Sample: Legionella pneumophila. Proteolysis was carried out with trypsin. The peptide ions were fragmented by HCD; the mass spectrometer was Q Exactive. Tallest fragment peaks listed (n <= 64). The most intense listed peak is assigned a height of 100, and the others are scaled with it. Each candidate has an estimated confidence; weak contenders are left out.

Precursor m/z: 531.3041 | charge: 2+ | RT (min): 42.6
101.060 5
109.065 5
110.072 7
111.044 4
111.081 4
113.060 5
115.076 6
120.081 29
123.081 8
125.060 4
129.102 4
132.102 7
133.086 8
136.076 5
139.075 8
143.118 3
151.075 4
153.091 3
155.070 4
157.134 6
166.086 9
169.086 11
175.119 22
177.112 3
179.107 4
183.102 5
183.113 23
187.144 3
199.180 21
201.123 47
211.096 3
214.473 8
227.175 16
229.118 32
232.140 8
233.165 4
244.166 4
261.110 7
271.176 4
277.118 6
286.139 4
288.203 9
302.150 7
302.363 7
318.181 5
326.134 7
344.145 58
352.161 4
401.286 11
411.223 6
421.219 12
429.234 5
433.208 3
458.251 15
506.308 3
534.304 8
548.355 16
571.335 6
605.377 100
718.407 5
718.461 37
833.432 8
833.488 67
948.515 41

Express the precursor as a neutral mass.
1060.594 Da, the result of (m/z minus 1.00728) times 2.

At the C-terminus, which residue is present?
Arginine (R).

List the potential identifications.
LDDLGFILR - 99%

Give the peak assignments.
{"y1": 175.119, "y2": 288.203, "y3": 401.286, "y4": 548.355, "y5": 605.377, "y6": 718.461, "y7": 833.488, "y8": 948.515, "b2": 229.118, "b3": 344.145, "y2-17": 271.176, "b3-18": 326.134, "a2": 201.123, "internal-IL-28": 199.180, "internal-IL": 227.175, "internal-DLG": 286.139, "internal-LGF": 318.181, "internal-DLGF": 433.208, "F immonium": 120.081}

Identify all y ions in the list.
y1, y2, y3, y4, y5, y6, y7 and y8.

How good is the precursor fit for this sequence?
A theoretical m/z of 531.3031 puts the error at +1.8 ppm.

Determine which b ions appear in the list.
b2 and b3.